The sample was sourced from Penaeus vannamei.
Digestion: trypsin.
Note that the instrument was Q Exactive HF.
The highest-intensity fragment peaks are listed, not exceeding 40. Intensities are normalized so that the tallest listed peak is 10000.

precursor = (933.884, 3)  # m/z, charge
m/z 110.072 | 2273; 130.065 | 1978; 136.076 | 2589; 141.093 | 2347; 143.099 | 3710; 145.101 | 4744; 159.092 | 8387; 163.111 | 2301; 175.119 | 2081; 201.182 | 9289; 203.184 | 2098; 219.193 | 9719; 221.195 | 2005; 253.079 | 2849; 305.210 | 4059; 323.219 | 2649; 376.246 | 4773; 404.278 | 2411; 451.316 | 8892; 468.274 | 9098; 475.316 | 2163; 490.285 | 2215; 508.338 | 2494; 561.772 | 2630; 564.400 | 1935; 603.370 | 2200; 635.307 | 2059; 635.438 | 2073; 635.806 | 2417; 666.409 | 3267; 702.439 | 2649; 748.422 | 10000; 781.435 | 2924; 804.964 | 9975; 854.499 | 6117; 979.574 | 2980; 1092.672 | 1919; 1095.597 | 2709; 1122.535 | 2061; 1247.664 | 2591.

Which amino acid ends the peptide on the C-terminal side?
Residue: lysine (K).

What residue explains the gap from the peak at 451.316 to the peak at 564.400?
The spacing of 113.084 matches leucine or isoleucine (L/I), whose residue mass is 113.084.

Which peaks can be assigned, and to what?
m/z 451.32: y1+ +K[iTRAQ8plex]
m/z 564.40: y2+ +L
m/z 635.44: y3+ +A
m/z 979.57: y6+ +SQE
m/z 490.29: y6++
m/z 404.28: b1+ +[iTRAQ8plex]-V
m/z 748.42: b7++
m/z 804.96: b8++ +L
m/z 854.50: b9++ +V
m/z 305.21: intact tag

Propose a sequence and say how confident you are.
* [iTRAQ8plex]-VK[iTRAQ8plex]EIC[Carbamidomethyl]QELVLSQEALK[iTRAQ8plex], 0.99

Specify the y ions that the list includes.
y1, y2, y3 and y6.

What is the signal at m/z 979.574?
What appears at m/z 979.574 is y6+, namely the last 6 residues (SQEALK), charge 1+.